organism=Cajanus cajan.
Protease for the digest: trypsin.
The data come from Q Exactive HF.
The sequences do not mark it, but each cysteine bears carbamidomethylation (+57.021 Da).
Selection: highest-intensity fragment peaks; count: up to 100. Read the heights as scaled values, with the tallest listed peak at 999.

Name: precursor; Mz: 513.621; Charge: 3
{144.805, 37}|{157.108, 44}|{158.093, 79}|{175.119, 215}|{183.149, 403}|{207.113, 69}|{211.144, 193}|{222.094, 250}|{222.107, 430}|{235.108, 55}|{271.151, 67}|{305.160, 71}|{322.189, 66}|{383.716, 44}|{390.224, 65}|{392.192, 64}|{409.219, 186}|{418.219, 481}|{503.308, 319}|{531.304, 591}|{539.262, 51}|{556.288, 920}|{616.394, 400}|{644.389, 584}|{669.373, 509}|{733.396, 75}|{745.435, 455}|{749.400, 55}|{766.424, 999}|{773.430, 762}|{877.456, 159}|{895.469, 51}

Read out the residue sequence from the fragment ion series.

For the precursor at m/z 513.621 in charge state 3+, the neutral mass is 1537.841 Da.

Reading from the C-terminal end, the y series starts at water plus a proton (19.018):
y1 175.119: +156.101 = R
y2 322.189: +147.070 = F
y3 409.219: +87.030 = S
y4 556.288: +147.069 = F
y5 669.373: +113.085 = L/I
y6 766.424: +97.051 = P
y7 895.469: +129.045 = E
Remaining mass between the last y ion and MH+: 643.38 = a stretch of undetermined residues

Stepping through the b ions from the N-terminus, beginning from a proton (1.007):
b2 271.151: +270.144 = a gap (could be N + R, in either order)
b3 418.219: +147.068 = F
b4 531.304: +113.085 = L/I
b5 644.389: +113.085 = L/I
b6 773.430: +129.041 = E

Partial sequence: [270.144 Da]FLLEPLFSFR. Read L as L or I.

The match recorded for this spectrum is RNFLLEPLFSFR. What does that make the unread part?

RN weighs 270.144, for the gap of 270.144.
The whole peptide comes to 1537.841 Da, against 1537.841 measured.

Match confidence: 99%
Ion assignments: {"157.108": "y1-18", "158.093": "y1-17", "175.119": "y1", "183.149": "int(PL-28)", "207.113": "int(FS-28)", "211.144": "int(PL)", "235.108": "int(FS)", "271.151": "b2", "305.160": "y2-17", "322.189": "y2", "383.716": "y6^2", "390.224": "a3", "392.192": "y3-17", "409.219": "y3", "418.219": "b3", "503.308": "a4", "531.304": "b4", "539.262": "y4-17", "556.288": "y4", "616.394": "a5", "644.389": "b5", "669.373": "y5", "745.435": "a6", "749.400": "y6-17", "766.424": "y6", "773.430": "b6", "877.456": "y7-18", "895.469": "y7"}